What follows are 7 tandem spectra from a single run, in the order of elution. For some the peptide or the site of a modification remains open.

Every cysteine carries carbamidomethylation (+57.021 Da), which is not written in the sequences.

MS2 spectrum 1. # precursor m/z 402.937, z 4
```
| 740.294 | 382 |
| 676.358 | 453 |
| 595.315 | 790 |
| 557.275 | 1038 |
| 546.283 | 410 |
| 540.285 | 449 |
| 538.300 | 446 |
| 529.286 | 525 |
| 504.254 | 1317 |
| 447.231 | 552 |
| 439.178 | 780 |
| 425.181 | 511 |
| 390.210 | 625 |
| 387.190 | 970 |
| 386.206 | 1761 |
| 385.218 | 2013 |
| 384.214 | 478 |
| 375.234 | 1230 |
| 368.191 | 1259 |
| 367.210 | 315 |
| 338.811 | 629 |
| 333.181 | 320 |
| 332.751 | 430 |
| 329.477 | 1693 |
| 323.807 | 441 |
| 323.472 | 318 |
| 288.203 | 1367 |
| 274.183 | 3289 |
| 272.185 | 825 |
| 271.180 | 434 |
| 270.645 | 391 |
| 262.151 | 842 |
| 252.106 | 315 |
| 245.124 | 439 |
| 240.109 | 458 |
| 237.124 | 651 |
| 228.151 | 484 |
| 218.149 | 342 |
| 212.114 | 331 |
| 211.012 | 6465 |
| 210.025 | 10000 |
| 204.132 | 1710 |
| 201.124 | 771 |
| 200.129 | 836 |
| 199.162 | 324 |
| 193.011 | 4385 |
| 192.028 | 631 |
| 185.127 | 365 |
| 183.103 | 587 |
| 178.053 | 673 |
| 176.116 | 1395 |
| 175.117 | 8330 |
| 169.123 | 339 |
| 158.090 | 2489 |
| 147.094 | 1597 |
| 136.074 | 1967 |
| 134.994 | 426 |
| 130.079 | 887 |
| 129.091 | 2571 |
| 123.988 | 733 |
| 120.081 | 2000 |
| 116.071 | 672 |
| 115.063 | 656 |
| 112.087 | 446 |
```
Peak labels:
| m/z | ion |
|---|---|
| 112.087 | immonium R-NH3 |
| 136.074 | immonium Y |
| 158.090 | y1-NH3 |
| 175.117 | y1 |
| 245.124 | y2-NH3 |
| 252.106 | b2 |
| 262.151 | y2 |
| 338.811 | b8+++ |
| 375.234 | y3 |
| 439.178 | b7++ |
| 538.300 | y4 |
| 595.315 | y5 |
Peptide: HNERQD(-18.01)DHGYISR
Assignment confidence: 35%
Alternative assignments: HNERQDD(-18.01)HGYISR - 35%; HNE(-18.01)RQDDHGYISR - 15%; anything else - 15%
Precursor neutral mass: 1607.719 Da

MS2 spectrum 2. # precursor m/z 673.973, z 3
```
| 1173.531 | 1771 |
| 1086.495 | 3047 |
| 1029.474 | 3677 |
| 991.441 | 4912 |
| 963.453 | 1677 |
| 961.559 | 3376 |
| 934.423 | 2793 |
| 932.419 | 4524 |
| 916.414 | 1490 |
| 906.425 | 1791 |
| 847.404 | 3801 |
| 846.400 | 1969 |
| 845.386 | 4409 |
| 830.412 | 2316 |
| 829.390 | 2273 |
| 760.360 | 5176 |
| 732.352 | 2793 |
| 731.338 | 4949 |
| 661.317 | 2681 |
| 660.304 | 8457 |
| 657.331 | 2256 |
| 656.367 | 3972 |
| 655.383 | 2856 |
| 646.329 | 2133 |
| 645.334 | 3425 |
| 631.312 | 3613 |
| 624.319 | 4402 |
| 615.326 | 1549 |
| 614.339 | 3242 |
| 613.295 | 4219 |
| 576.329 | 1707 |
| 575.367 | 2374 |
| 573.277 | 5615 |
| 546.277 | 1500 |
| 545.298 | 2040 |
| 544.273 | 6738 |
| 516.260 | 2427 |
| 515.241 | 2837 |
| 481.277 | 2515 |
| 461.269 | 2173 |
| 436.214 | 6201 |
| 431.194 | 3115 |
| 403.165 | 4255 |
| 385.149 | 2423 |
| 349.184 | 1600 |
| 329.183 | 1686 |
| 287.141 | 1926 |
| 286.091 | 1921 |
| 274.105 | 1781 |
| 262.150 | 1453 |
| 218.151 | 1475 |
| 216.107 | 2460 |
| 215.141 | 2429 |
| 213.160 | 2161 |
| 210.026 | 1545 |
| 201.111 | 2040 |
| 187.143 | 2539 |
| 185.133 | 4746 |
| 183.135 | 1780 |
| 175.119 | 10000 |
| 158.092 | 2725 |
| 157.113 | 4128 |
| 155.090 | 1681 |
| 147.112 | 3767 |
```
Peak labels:
| m/z | ion |
|---|---|
| 158.092 | y1-NH3 |
| 175.119 | y1 |
| 213.160 | internal-VL |
| 262.150 | y2 |
| 287.141 | y5++ |
| 349.184 | y3 |
| 431.194 | b4-H2O |
| 436.214 | y4 |
| 515.241 | y10++ |
| 544.273 | b5-H2O |
| 573.277 | y5 |
| 631.312 | b6-H2O |
| 660.304 | y6 |
| 731.338 | y7 |
| 760.360 | b7 |
| 829.390 | b8-H2O |
| 845.386 | y8 |
| 906.425 | a9 |
| 916.414 | b9-H2O |
| 932.419 | y9 |
| 934.423 | b9 |
| 991.441 | b10 |
| 1029.474 | y10 |
| 1086.495 | y11 |
| 1173.531 | y12 |
Peptide: M(+15.99)TTVLSE(-18.01)SSGPSNASHSSSR
Assignment confidence: 25%
Alternative assignments: M(+15.99)TTVLSES(-18.01)SGPSNASHSSSR - 15%; M(+15.99)T(-18.01)TVLSESSGPSNASHSSSR - 15%; M(+15.99)TT(-18.01)VLSESSGPSNASHSSSR - 15%; anything else - 30%
Precursor neutral mass: 2018.897 Da

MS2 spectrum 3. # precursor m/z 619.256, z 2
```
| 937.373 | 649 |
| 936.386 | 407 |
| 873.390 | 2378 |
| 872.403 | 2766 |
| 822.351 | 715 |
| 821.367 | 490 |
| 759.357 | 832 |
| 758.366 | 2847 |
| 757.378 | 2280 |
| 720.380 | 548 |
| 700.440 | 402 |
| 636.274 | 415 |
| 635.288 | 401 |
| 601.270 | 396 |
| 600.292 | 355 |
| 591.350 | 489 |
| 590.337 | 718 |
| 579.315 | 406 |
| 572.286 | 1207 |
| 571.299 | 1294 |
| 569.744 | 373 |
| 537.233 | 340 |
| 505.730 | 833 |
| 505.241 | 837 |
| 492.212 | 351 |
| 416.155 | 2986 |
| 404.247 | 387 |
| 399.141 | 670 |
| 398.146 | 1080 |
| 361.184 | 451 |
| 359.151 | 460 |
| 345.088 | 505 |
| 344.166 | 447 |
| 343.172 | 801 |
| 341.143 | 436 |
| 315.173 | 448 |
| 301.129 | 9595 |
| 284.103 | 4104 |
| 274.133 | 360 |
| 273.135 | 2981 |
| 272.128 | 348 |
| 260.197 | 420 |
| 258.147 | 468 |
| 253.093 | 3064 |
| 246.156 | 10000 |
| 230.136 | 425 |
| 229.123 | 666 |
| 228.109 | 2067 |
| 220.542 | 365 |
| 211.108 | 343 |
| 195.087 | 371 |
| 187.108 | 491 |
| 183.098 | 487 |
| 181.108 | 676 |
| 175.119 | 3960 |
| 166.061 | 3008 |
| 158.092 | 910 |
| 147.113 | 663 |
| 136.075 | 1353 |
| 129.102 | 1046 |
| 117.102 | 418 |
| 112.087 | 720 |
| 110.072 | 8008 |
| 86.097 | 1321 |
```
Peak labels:
| m/z | ion |
|---|---|
| 110.072 | immonium H |
| 112.087 | immonium R-NH3 |
| 136.075 | immonium Y |
| 158.092 | y1-NH3 |
| 175.119 | y1 |
| 246.156 | y2 |
| 253.093 | internal-HD |
| 273.135 | a2 |
| 301.129 | b2 |
| 343.172 | y3-H2O |
| 361.184 | y3 |
| 398.146 | b3-H2O |
| 416.155 | b3 |
| 636.274 | y6 |
| 822.351 | y7 |
| 937.373 | y8 |
Peptide: YHDWGAM(+15.99)N(+0.98)AR
Assignment confidence: 99%
Formula: C53H72N16O17S | Precursor neutral mass: 1236.497 Da

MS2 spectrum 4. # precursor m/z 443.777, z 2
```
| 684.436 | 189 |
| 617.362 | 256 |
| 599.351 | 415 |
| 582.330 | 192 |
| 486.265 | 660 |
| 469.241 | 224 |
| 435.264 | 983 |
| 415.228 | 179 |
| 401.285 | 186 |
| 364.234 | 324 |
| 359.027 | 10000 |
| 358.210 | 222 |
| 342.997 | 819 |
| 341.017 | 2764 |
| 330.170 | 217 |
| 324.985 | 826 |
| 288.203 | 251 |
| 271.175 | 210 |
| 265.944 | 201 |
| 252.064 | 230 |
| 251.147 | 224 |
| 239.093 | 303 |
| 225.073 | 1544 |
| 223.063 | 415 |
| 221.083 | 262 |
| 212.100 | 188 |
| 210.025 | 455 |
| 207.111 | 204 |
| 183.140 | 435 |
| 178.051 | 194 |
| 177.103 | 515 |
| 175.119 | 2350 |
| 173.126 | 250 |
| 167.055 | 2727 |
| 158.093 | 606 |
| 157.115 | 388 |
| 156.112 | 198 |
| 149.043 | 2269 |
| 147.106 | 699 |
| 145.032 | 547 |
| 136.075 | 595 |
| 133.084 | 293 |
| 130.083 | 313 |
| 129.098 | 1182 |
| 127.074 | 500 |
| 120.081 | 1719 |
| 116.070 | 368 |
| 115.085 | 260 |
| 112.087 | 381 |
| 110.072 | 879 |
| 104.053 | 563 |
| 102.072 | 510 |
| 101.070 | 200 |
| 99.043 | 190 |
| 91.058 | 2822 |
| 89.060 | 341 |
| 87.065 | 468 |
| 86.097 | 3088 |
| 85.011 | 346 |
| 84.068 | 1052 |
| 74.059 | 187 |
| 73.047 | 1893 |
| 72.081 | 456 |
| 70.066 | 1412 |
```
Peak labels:
| m/z | ion |
|---|---|
| 86.097 | immonium L/I |
| 112.087 | immonium R-NH3 |
| 158.093 | y1-NH3 |
| 175.119 | y1 |
| 271.175 | y2-NH3 |
| 288.203 | y2 |
| 401.285 | y3 |
| 435.264 | parent-NH3++ |
| 469.241 | b4-NH3 |
| 486.265 | b4 |
| 582.330 | b5-NH3 |
| 599.351 | b5 |
| 617.362 | y5 |
Peptide: RLSELLR
Assignment confidence: 50%
Alternative assignments: anything else - 50%
Precursor neutral mass: 885.539 Da

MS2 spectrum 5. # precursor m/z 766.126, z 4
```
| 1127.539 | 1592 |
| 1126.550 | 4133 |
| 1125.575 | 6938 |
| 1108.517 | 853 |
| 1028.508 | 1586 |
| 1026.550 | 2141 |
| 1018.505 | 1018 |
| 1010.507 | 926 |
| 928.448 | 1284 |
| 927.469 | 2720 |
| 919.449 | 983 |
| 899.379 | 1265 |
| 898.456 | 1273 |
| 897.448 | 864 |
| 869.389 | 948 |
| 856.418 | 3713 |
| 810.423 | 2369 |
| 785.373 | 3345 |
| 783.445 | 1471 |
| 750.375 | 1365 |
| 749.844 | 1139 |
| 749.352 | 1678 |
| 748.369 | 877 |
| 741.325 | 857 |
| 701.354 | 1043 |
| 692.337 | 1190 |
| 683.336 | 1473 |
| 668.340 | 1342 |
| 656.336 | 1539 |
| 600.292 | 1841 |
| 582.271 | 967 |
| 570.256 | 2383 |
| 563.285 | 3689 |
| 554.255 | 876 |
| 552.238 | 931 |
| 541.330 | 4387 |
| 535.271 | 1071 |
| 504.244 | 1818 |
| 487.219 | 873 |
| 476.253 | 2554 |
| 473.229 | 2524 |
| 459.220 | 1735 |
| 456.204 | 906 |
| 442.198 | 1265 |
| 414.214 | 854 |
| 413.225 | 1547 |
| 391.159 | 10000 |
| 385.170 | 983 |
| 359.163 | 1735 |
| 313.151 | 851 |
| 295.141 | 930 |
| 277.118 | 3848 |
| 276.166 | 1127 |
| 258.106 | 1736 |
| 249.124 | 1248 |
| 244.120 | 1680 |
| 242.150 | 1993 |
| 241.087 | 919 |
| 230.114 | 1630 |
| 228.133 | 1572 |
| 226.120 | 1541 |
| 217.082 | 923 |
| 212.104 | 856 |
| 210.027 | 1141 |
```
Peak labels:
| m/z | ion |
|---|---|
| 212.104 | internal-NP |
| 217.082 | internal-SE |
| 226.120 | internal-PAG |
| 230.114 | internal-QT |
| 242.150 | b2 |
| 258.106 | internal-QE |
| 276.166 | y2 |
| 295.141 | internal-NPT-H2O |
| 313.151 | internal-NPT |
| 413.225 | y3 |
| 541.330 | y4 |
| 563.285 | y10++ |
| 600.292 | b5 |
| 656.336 | y5 |
| 683.336 | y13-H2O++ |
| 692.337 | y13++ |
| 741.325 | y14-NH3++ |
| 749.844 | y14++ |
| 785.373 | y15++ |
| 810.423 | b7 |
| 856.418 | y7 |
| 927.469 | y8 |
| 1010.507 | y9-H2O |
| 1018.505 | b10-NH3 |
| 1028.508 | y9 |
| 1108.517 | y10-NH3 |
| 1125.575 | y10 |
| 1126.550 | y22++ |
Peptide: LQTQEPLPAGSEQLAN(+0.98)GSNPTAAEDKHTR
Assignment confidence: 90%
Formula: C127H205N39O49 | Precursor neutral mass: 3060.475 Da

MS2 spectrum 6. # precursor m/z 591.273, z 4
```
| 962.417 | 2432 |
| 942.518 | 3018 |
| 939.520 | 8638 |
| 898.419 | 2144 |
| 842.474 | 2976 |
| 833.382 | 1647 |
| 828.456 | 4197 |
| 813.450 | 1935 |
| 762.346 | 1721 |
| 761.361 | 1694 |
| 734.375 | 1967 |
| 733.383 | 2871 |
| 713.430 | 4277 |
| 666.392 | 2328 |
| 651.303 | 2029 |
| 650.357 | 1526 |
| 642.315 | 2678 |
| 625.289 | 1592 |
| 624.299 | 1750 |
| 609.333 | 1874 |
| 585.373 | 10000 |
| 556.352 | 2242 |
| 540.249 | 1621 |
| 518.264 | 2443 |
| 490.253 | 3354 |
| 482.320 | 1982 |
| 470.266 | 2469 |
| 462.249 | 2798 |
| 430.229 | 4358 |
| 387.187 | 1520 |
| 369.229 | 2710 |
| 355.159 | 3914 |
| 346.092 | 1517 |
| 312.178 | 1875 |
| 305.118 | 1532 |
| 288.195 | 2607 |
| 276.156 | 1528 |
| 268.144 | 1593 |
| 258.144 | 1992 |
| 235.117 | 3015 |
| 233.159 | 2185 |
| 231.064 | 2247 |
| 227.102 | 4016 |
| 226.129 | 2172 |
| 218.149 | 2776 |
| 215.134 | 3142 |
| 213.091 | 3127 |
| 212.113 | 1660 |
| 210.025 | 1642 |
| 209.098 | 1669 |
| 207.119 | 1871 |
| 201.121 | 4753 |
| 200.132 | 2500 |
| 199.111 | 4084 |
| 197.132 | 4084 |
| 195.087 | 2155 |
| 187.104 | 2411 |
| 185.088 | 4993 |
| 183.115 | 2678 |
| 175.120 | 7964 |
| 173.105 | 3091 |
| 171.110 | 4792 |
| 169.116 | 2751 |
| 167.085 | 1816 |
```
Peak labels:
| m/z | ion |
|---|---|
| 258.144 | y2-H2O |
| 276.156 | y2 |
| 387.187 | y3-H2O |
| 518.264 | b4 |
| 625.289 | y5 |
| 651.303 | y11++ |
| 762.346 | y6 |
| 833.382 | y7 |
| 898.419 | b8-CH4SO |
| 962.417 | b8 |
Peptide: KM(+15.99)EIVDDDVPSFHAHGYQ(+0.98)EK
Assignment confidence: 80%
Alternative assignments: anything else - 20%
Precursor neutral mass: 2361.063 Da

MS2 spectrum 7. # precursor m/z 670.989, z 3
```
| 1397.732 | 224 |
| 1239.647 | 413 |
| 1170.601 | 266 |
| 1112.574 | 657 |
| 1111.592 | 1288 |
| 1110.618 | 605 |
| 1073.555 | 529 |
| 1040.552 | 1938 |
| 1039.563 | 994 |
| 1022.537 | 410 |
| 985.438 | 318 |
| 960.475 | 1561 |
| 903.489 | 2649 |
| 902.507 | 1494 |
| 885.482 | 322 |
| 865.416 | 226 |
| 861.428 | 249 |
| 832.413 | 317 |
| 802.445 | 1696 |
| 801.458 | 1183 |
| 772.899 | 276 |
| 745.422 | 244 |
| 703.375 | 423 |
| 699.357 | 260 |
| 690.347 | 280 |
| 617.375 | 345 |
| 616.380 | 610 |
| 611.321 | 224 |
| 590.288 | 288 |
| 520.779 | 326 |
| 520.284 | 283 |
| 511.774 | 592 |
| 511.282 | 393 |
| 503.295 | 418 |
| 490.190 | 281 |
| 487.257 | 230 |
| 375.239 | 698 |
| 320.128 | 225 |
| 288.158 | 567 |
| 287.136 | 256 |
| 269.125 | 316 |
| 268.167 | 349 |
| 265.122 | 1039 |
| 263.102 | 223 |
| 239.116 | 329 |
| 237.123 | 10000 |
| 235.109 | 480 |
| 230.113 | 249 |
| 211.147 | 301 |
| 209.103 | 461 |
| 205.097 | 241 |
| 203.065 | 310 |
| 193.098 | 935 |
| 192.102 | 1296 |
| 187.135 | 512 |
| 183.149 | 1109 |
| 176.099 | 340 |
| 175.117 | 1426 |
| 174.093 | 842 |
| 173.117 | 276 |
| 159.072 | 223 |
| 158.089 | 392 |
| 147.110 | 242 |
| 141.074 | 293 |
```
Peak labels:
| m/z | ion |
|---|---|
| 175.117 | y1 |
| 203.065 | internal-SD |
| 205.097 | internal-FG |
| 209.103 | internal-AH |
| 230.113 | internal-TQ |
| 235.109 | internal-DF-CO |
| 237.123 | a2 |
| 239.116 | internal-HT |
| 263.102 | internal-DF |
| 265.122 | b2 |
| 269.125 | internal-GTQ-H2O |
| 287.136 | internal-GTQ |
| 320.128 | internal-DFG |
| 375.239 | y3 |
| 503.295 | y4 |
| 511.774 | y9-H2O++ |
| 520.779 | y9++ |
| 611.321 | y11-H2O++ |
| 616.380 | y5 |
| 690.347 | y13-H2O++ |
| 699.357 | y13++ |
| 745.422 | y6 |
| 772.899 | y14++ |
| 802.445 | y7 |
| 865.416 | y16-NH3++ |
| 885.482 | y8-H2O |
| 903.489 | y8 |
| 1022.537 | y9-H2O |
| 1040.552 | y9 |
| 1111.592 | y10 |
| 1239.647 | y11 |
| 1397.732 | y13 |
Peptide: TYSDFGTQAHTGQ(+0.98)LQSIR
Assignment confidence: 98%
Formula: C86H131N25O31 | Precursor neutral mass: 2009.945 Da

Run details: This one is from Mus musculus. Sample conditions: strain: C57BL/6J; material: retina; extract: global proteome (no glycan enrichment). The digesting enzyme was trypsin. Instrument for these spectra: LTQ Orbitrap Velos.